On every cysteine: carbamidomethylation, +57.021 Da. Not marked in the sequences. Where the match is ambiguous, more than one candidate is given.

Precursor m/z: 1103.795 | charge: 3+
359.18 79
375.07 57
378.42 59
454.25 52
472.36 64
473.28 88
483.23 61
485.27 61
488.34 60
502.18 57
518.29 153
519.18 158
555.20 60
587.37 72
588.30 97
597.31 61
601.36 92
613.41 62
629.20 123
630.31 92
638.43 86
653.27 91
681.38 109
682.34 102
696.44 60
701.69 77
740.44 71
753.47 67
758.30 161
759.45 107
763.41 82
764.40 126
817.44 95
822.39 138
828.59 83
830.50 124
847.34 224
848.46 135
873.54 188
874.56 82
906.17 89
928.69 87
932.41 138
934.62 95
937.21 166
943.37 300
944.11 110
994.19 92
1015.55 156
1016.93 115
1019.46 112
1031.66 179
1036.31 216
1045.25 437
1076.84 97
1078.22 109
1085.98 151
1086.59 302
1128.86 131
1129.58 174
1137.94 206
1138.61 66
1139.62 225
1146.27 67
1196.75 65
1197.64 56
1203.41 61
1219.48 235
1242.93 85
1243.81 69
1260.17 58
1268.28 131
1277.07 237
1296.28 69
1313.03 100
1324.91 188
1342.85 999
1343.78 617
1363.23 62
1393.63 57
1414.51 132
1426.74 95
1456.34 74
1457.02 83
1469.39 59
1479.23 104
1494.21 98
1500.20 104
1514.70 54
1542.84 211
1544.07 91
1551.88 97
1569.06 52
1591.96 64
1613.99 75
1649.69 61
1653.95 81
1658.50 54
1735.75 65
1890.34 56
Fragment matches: 483.23 (b4), 518.29 (y5-H2O), 740.44 (b6-H2O), 758.30 (b6), 764.40 (y7), 943.37 (y18++), 1016.93 (y19++), 1019.46 (b8-NH3), 1036.31 (b8), 1045.25 (y20++), 1137.94 (y22++), 1139.62 (b21-H2O++), 1203.41 (b10-H2O), 1219.48 (y23++), 1414.51 (y26++), 1514.70 (y14), 1649.69 (b15-H2O)
ID: (pyro)-QQNEFQDYGQGFGGQQSGQNNSYNNSSNTK 90%
Modifications: cyclisation to pyroglutamate on the N-terminus
Formula: C136H193N43O55
Theoretical neutral mass: 3308.3627 Da
Share of listed intensity explained: 22%
Bonds covered: 9 of 29
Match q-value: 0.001
From protein: Single-stranded DNA-binding protein (NWMN_0358, A0A0H3K684)
Position in protein: 116-145
Species: Staphylococcus aureus

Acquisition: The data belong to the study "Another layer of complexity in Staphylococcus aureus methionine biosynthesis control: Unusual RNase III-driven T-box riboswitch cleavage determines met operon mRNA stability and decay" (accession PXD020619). The sample originates from Staphylococcus aureus subsp. aureus str. Newman. The protease here was trypsin. The fragment scans are low resolution (about ±0.5 m/z).